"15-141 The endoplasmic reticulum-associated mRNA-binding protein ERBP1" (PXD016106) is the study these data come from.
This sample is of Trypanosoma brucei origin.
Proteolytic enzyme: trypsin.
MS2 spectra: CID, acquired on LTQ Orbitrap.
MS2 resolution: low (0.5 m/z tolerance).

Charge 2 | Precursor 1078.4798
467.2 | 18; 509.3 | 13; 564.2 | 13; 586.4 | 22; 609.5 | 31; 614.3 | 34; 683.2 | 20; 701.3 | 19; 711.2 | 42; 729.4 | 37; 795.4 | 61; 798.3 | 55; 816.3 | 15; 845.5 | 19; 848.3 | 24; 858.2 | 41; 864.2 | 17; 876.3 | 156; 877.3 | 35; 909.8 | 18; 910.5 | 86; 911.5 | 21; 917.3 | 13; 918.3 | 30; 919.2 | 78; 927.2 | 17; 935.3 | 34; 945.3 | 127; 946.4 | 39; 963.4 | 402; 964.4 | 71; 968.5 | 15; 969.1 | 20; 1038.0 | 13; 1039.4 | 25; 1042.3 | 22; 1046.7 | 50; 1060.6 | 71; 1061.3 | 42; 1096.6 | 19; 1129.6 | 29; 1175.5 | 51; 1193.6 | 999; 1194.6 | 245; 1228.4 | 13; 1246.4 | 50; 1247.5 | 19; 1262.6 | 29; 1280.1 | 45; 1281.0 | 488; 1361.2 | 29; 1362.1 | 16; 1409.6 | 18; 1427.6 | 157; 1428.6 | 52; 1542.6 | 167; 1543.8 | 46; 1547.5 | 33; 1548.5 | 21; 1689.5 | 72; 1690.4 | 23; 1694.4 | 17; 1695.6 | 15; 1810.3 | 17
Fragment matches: {"609.5": "y5", "795.4": "y7 +SV", "910.5": "y8 +D", "1039.4": "y9 +E", "1193.6": "y11 +PG", "1281.0": "y12 +S", "1427.6": "y13 +F", "1542.6": "y14 +D", "1689.5": "y15 +F", "467.2": "b4", "614.3": "b5 +F", "729.4": "b6 +D", "876.3": "b7 +F", "963.4": "b8 +S", "1060.6": "b9 +P", "1246.4": "b11 +GE", "1547.5": "b14 +DSV", "1175.5": "y11-H2O", "1262.6": "y12-H2O", "711.2": "b6-H2O", "858.2": "b7-H2O", "945.3": "b8-H2O", "1042.3": "b9-H2O", "586.4": "a5", "848.3": "a7", "935.3": "a8", "877.3": "b7 13C", "911.5": "y8 13C", "946.4": "b8-H2O 13C", "964.4": "b8 13C", "1194.6": "y11 13C", "1247.5": "b11 13C", "1428.6": "y13 13C", "1543.8": "y14 13C", "1548.5": "b14 13C", "1690.4": "y15 13C"}
Candidate peptides:
#1 GYVFFDFSPGEDSVM[Oxidation]DSIK, 99%
Modified residues: oxidation on M15
Monoisotopic mass: 2154.9456 Da
Error: -0.3 ppm
From protein: RNA-binding protein (Tb06.26G9.840, Q587B0)
Precursor neutral mass: 2154.945 Da
Residues whose order the peaks leave open: G1-F4, S13-V14, M15-K19